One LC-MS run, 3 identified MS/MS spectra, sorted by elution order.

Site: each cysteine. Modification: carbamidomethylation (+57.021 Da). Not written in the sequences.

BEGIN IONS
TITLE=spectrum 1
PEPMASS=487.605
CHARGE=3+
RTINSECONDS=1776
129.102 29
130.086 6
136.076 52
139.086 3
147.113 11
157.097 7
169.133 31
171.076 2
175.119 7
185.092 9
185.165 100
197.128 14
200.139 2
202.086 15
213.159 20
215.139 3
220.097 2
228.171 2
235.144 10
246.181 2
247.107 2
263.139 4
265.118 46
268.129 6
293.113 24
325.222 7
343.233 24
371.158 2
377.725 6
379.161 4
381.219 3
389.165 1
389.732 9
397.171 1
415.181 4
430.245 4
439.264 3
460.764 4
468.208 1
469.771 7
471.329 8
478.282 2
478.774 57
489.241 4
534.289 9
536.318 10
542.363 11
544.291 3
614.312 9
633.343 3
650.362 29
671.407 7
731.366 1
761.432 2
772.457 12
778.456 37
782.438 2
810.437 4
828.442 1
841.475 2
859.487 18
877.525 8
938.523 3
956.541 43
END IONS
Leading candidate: LVYEPSTQ[Deamidated]AKPVK [secure, 99%]
Calculated monoisotopic mass: 1459.7922 Da | From protein: RWD domain-containing protein 2A (RWDD2A, Q9UIY3) | Residues the ladder does not order: L1-V2, Y3-E4
Marked peaks:
y1	147.11
y2	246.18
y3	343.23
y4	471.33
y5	542.36
y6	671.41
y7	772.46
y8	859.49
y8²⁺	430.25
y9	956.54
y9²⁺	478.77
b2	213.16
y1-H2O	129.10
y1-NH3	130.09
y2-H2O	228.17
y3-H2O	325.22
y7-H2O²⁺	377.73
y8-H2O	841.48
y9-H2O	938.52
y9-H2O²⁺	469.77
y10-H2O²⁺	534.29
a2	185.17
int(PS-CO)	157.10
int(PV-CO)	169.13
int(PS)	185.09
int(PV)	197.13
int(AK)	200.14
int(VY-CO)	235.14
int(VY)	263.14
int(YE-CO)	265.12
int(YE)	293.11
int(STQ[Deamidated]A)	389.17
int(EPST)	415.18
int(PSTQ[Deamidated]AK)	614.31
Imm-Y	136.08

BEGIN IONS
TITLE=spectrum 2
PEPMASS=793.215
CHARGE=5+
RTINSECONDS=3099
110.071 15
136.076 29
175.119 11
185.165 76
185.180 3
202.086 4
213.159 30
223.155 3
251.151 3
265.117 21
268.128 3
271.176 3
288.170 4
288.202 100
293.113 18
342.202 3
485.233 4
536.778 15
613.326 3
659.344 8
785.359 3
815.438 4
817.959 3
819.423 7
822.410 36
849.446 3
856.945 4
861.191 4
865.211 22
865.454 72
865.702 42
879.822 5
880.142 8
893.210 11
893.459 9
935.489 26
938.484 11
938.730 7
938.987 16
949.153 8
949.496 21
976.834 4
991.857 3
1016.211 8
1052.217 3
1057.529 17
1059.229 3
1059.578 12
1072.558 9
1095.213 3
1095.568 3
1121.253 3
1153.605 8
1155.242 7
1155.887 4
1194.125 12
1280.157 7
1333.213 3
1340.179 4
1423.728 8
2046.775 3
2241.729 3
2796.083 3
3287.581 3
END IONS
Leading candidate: LVYEPSTQAKPVKNTFLRMWIYSHHIYQQDLR [probable, 90%]
Calculated monoisotopic mass: 3961.0461 Da | From protein: RWD domain-containing protein 2A (RWDD2A, Q9UIY3) | Residues the ladder does not order: L1-V2, Y3-A9, P11-H24, Q28-D30
Marked peaks:
y1	175.12
y2	288.20
y5	659.34
y6	822.41
y7	935.49
y8	1072.56
y8²⁺	536.78
y22³⁺	949.15
y23³⁺	991.86
b2	213.16
y2-NH3	271.18
a2	185.17
int(HI-CO)	223.16
int(HI)	251.15
int(YE-CO)	265.12
int(YE)	293.11
int(QQDL)	485.23
int(PSTQAK)	613.33
Imm-H	110.07
Imm-Y	136.08
y22³⁺ M+1	949.50

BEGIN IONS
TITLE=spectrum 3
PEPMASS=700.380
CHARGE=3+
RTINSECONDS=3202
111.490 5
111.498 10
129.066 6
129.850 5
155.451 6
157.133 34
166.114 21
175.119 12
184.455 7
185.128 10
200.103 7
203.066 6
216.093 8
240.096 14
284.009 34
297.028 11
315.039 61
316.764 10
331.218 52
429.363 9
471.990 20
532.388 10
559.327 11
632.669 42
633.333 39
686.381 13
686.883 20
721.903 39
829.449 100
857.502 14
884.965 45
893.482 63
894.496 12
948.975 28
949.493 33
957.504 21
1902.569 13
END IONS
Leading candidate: LAQQSQALQELISELDRR selected as M+1 [probable, 90%]
Calculated monoisotopic mass: 2097.1178 Da | From protein: E3 ubiquitin-protein ligase TRIM21 (TRIM21, P19474) | Residues the ladder does not order: L1-A2, S5-Q6, L8-E14, L15-D16
Marked peaks:
y1	175.12
y2	331.22
y2²⁺	166.11
y4	559.33
y11²⁺	686.38
y12²⁺	721.90
y14²⁺	829.45
y15²⁺	893.48
y16²⁺	957.50
b2	185.13
y15-NH3²⁺	884.97
y16-NH3²⁺	948.98
a2	157.13
int(AQ)	200.10
y11²⁺ M+1	686.88

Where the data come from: Sample organism: Homo sapiens. Digested with trypsin. Precursor fragmentation: HCD.